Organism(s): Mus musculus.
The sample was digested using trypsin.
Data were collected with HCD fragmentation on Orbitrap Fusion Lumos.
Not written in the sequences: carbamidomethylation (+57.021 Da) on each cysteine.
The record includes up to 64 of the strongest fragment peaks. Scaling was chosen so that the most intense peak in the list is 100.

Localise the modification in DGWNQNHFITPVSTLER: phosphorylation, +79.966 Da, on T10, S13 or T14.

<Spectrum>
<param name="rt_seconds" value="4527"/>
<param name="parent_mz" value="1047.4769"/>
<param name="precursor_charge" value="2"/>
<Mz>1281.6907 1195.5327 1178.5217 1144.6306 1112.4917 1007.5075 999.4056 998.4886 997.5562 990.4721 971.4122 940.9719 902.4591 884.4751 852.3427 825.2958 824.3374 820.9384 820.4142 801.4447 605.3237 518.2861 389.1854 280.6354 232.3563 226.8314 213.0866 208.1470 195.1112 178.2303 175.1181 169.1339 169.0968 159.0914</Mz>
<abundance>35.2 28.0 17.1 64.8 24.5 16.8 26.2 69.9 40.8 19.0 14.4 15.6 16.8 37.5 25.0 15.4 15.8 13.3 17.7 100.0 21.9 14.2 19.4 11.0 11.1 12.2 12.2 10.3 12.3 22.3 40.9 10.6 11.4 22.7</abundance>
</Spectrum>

Site = T10; peptide = DGWNQNHFIT[+79.9663]PVSTLER. Take y5 at 605.3237 and y7 at 801.4447: this evidence fits T10 and not S13. T10, not T14, is consistent with y4 at 518.2861, y5 at 605.3237 and y7 at 801.4447.

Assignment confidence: firm
Peaks accounted for: 175.1181: y1 +R, 518.2861: y4 +TLE, 605.3237: y5 +S, 801.4447: y7 +PV, 852.3427: b7, 999.4056: b8 +F, 1112.4917: b9 +I, 884.4751: y8-98, 997.5562: y9-98, 1144.6306: y10-98, 1281.6907: y11-98, 940.9719: y16-98^2, 1195.5327: b10-98, 824.3374: a7, 971.4122: a8, 998.4886: precursor-98^2, 159.0914: imm. W